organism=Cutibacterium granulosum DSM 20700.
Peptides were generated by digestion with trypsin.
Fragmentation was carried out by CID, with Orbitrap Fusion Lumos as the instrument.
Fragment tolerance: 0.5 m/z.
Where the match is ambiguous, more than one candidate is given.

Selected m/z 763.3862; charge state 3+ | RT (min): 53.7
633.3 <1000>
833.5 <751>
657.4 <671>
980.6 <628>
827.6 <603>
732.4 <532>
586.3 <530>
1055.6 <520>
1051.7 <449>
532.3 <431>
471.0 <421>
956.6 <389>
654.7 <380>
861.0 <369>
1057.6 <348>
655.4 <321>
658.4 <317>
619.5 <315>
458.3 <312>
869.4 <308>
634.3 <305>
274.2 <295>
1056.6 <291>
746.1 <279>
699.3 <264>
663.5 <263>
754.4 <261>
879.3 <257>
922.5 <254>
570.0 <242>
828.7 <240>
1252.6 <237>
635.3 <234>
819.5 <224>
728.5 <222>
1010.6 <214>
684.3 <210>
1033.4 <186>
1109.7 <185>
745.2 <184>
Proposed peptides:
1. AMVQHVSEQVQAFTVTDELR (firm)
Bond coverage: 8 of 19
Interpreted peaks:
y4: 532.3
y5 +T: 633.3
y6 +V: 732.4
y7 +T: 833.5
y8 +F: 980.6
y9 +A: 1051.7
b9: 1010.6
b11(2+) +VQ: 619.5
b12(2+) +A: 654.7
b13(2+) +F: 728.5
b16(2+) +TVT: 879.3
b19(2+) +DEL: 1057.6
b15-18(2+): 819.5
a3: 274.2
y5+i: 634.3